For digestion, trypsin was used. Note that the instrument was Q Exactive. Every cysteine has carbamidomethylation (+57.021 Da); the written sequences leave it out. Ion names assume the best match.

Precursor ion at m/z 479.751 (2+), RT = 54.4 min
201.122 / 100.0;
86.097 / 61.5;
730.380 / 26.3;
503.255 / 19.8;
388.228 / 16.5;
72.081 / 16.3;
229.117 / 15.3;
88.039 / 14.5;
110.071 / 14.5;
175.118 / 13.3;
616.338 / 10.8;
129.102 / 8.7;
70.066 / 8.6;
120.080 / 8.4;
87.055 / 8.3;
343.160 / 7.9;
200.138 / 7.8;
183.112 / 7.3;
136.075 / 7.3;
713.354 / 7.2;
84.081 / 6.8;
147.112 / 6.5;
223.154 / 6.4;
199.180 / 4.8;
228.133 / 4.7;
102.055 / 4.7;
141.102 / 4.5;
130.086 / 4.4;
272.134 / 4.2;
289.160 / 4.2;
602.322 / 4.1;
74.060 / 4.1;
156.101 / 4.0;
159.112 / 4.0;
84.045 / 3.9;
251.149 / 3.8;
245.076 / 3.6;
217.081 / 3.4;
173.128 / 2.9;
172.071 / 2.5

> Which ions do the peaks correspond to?
72.081 → immonium V
86.097 → immonium L/I
87.055 → immonium N
88.039 → a1
175.118 → y1
200.138 → IN-CO internal
201.122 → a2
228.133 → IN internal
229.117 → b2
272.134 → y2-NH3
289.160 → y2
343.160 → b3
388.228 → y3
503.255 → y4
616.338 → y5
713.354 → y6-NH3
730.380 → y6

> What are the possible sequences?
- DINLDVNR: secure

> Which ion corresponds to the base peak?
mz=201.122; ion=a2; description=the first 2 residues (DI), charge 1+, minus CO

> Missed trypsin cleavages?
Count: 0.